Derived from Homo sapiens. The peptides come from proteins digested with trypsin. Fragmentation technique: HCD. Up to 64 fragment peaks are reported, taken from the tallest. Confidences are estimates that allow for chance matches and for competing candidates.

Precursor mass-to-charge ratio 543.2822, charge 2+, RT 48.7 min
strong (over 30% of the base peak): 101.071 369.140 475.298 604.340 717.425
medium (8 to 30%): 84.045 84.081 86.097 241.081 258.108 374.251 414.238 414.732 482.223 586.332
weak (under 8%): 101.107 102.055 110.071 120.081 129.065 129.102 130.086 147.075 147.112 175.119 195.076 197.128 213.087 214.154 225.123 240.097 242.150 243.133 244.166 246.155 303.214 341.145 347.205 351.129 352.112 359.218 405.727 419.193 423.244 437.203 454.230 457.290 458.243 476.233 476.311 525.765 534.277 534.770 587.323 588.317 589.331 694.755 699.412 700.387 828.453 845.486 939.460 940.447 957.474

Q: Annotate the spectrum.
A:
84.045,a1
84.081,K-NH3 immonium
86.097,L/I immonium
101.071,Q immonium
101.107,K immonium
102.055,E immonium
129.102,y1-H2O
130.086,y1-NH3
147.112,y1
213.087,a2
214.154,internal QL-CO
225.123,internal LE-H2O
240.097,internal EQ-H2O
241.081,b2
242.150,internal QL
243.133,internal LE
258.108,internal EQ
303.214,y2
341.145,a3
351.129,b3-H2O
352.112,b3-NH3
359.218,y6 2+
369.140,b3
374.251,y3
414.238,y7-H2O 2+
414.732,y7-NH3 2+
423.244,y7 2+
454.230,a4
457.290,y4-H2O
475.298,y4
482.223,b4
534.277,parent-H2O 2+
534.770,parent-NH3 2+
586.332,y5-H2O
604.340,y5
699.412,y6-H2O
717.425,y6
828.453,y7-NH3
845.486,y7
939.460,b8

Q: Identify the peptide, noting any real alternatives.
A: (-17.03)-QEQLETARK
Confidence: firm, 99%
Next best: none in contention